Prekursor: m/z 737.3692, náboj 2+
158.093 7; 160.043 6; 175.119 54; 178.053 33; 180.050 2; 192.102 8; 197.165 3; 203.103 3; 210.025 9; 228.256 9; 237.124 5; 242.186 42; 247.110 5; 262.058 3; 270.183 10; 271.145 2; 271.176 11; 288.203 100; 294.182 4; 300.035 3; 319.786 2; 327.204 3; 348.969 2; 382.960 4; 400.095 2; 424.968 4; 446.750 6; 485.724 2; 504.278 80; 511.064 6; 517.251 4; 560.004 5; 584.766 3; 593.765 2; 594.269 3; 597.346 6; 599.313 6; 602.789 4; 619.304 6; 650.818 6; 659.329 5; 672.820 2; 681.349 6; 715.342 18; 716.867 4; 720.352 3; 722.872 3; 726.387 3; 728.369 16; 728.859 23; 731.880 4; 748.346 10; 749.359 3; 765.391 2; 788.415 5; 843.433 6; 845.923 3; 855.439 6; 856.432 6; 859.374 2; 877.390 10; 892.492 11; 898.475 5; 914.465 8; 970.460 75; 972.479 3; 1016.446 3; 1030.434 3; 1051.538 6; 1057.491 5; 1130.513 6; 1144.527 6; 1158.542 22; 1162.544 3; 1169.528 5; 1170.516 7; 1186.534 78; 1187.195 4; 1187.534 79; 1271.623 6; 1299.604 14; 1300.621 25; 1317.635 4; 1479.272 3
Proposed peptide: (cam)-VLGNREEDSEIR, 0.85
PTMs: carbamidomethylation on the N-terminus; Calculated mass: 1472.7219 Da; Cleavages seen: 11 of 11; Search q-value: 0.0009; Measured neutral mass: 1472.724 Da; Stretches of unproven order: none
Fragment assignments: y1+ (175.119), y2+ (288.203), y4+ (504.278), y5+ (619.304), y6+ (748.346), y7+ (877.390), y8++ (517.251), y10++ (602.789), y11+ (1317.635), y11++ (659.329), b2+ (270.183), b3+ (327.204), b5+ (597.346), b6+ (726.387), b7+ (855.439), b8+ (970.460), b8++ (485.724), b9+ (1057.491), b10+ (1186.534), b10++ (593.765), b11+ (1299.604), y1-NH3+ (158.093), y2-NH3+ (271.176), y7-H2O+ (859.374), y8-NH3+ (1016.446), y9-NH3+ (1130.513), y10-NH3+ (1187.534), y10-NH3++ (594.269), y11-NH3+ (1300.621), y11-NH3++ (650.818), b10-NH3+ (1169.528), b10-H2O++ (584.766), a2+ (242.186), a10+ (1158.542), a11+ (1271.623), p-H2O++ (728.369), p-NH3++ (728.859)

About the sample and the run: Source species: Temnothorax nylanderi. Proteolysis was carried out with trypsin. Instrument = Q Exactive HF; fragmentation = HCD.